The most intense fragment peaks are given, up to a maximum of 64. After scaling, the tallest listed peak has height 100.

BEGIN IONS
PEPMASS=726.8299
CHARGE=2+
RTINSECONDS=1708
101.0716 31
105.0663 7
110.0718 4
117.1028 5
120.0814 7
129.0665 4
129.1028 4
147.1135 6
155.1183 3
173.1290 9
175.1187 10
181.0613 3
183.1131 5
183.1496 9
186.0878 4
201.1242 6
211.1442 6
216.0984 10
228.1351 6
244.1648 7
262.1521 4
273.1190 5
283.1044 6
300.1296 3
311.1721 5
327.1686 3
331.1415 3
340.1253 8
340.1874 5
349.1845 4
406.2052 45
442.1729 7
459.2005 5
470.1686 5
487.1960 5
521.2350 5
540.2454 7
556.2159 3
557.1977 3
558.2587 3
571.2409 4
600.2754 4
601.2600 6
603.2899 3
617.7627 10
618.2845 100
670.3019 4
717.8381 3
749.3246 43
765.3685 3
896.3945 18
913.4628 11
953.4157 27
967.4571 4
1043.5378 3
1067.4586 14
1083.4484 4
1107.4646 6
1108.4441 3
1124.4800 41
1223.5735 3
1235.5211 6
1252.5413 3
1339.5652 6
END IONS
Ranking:
- ISQGNGFMPDGSSR - 0.99
Mods: none
Mass error: -0.7 ppm
Matched intensity: 73%
Backbone bonds with an ion: 13 of 13
Neutral mass: 1451.645 Da
Stretches of unproven order: none
Fragment assignments: 101.0716 [immonium Q], 120.0814 [immonium F], 173.1290 [a2+], 175.1187 [y1+], 183.1131 [b2-H2O+], 186.0878 [int QG], 201.1242 [b2+], 216.0984 [int SQ], 262.1521 [y2+], 273.1190 [int SQG], 300.1296 [int QGN], 311.1721 [b3-H2O+], 349.1845 [y3+], 406.2052 [y4+], 521.2350 [y5+], 540.2454 [b6-NH3+], 600.2754 [y6-H2O+], 601.2600 [y6-NH3+], 617.7627 [y12-H2O++], 618.2845 [y6+], 749.3246 [y7+], 896.3945 [y8+], 953.4157 [y9+], 1067.4586 [y10+], 1107.4646 [y11-NH3+], 1124.4800 [y11+], 1235.5211 [y12-NH3+], 1252.5413 [y12+], 1339.5652 [y13+]

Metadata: Cleaved with trypsin. Fragmentation was carried out by HCD.